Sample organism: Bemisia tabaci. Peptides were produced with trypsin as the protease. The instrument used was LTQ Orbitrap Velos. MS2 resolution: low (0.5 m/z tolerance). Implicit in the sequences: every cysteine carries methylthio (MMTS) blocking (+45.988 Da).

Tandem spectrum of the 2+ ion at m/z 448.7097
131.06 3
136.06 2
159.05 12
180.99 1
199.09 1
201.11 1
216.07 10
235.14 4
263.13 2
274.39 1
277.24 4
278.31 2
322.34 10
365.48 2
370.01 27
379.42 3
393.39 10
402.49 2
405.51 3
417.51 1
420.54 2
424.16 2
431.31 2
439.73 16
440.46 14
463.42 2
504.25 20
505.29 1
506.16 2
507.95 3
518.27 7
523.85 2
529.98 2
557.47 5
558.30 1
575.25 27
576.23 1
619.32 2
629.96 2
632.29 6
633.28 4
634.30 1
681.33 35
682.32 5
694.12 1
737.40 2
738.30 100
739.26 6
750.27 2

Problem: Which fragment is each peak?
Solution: 504.25 y_4+; 575.25 y_5+ +A; 738.30 y_6+ +Y; 370.01 y_6++; 159.05 b_2+ +SA; 750.27 b_7+; 131.06 a_2+; 439.73 parent-H2O++; 440.46 parent-NH3++; 136.06 immonium Y; 505.29 y_4+ isotope; 576.23 y_5+ isotope; 739.26 y_6+ isotope

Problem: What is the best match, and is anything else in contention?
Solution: {"SAYAPEMK": 0.90}

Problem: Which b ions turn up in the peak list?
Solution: b2 and b7.

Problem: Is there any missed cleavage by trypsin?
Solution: It has none.

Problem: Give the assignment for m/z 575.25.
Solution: The ion y_5+ accounts for m/z 575.25: the last 5 residues (APEMK), charge 1+.